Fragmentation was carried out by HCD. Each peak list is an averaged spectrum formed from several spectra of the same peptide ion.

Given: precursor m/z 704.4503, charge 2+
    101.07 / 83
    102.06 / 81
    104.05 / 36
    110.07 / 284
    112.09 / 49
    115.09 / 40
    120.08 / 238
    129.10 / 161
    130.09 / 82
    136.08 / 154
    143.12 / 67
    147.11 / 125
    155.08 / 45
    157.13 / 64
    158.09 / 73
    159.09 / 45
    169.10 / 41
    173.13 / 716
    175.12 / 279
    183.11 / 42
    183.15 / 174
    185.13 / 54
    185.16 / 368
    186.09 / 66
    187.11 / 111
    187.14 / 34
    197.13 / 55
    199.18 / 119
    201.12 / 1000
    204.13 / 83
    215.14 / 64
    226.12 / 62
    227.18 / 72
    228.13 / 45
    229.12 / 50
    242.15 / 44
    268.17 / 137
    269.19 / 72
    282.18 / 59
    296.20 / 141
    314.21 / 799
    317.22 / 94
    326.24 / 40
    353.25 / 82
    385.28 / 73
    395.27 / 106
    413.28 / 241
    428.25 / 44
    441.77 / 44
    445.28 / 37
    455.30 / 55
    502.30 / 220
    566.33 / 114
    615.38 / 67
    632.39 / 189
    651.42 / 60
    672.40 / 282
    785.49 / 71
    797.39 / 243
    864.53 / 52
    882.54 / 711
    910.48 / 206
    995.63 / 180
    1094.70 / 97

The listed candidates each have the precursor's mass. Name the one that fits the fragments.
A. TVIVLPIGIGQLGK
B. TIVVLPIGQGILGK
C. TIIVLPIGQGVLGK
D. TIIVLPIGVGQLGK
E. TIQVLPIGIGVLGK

A - TVIVLPIGIGQLGK.

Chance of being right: 0.99
Fragment annotation:
  101.07 imm. Q
  129.10 y1-H2O+
  130.09 y1-NH3+
  147.11 y1+
  158.09 int GQ-CO
  173.13 a2+
  183.11 b2-H2O+
  186.09 int GQ
  187.11 y2-NH3+
  201.12 b2+
  204.13 y2+
  228.13 int GIG
  242.15 int QL
  268.17 int PIG
  296.20 b3-H2O+
  314.21 b3+
  317.22 y3+
  326.24 int IVL
  385.28 a4+
  395.27 b4-H2O+
  413.28 b4+
  428.25 y4-NH3+
  441.77 y9++
  445.28 y4+
  502.30 y5+
  566.33 int PIGIGQ
  615.38 y6+
  672.40 y7+
  785.49 y8+
  882.54 y9+
  995.63 y10+
  1094.70 y11+